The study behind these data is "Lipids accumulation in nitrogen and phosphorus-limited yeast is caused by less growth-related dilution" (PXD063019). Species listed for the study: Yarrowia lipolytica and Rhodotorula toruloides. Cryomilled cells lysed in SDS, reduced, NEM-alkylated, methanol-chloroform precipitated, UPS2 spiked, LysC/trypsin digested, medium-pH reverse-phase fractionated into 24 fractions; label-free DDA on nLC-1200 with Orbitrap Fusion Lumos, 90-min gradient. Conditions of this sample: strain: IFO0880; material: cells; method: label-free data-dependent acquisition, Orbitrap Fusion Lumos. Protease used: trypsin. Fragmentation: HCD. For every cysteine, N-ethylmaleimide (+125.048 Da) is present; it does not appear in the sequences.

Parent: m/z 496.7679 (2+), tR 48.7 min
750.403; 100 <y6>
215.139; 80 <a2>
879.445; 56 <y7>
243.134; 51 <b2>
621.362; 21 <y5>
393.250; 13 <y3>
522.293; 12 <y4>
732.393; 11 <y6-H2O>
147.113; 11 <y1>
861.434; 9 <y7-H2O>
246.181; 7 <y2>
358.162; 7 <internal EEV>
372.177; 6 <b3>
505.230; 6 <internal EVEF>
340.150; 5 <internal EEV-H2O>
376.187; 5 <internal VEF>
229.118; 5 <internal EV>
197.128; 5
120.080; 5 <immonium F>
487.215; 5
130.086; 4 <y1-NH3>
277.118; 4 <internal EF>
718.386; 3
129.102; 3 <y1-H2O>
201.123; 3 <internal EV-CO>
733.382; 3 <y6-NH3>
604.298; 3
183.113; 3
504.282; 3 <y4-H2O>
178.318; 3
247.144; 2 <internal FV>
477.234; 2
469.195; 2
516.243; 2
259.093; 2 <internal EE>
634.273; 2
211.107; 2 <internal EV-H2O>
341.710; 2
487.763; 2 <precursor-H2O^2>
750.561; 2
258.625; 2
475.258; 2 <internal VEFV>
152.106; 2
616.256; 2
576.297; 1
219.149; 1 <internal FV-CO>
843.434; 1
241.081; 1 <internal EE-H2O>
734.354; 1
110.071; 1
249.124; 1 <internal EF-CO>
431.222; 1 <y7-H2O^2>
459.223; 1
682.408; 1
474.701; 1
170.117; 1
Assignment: LEEVEFVK, 0.99
Mods: none | Formula: C46H73N9O15 | Share of listed intensity explained: 90% | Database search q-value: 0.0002 | Measured neutral mass: 991.521 Da | Stretches of unproven order: none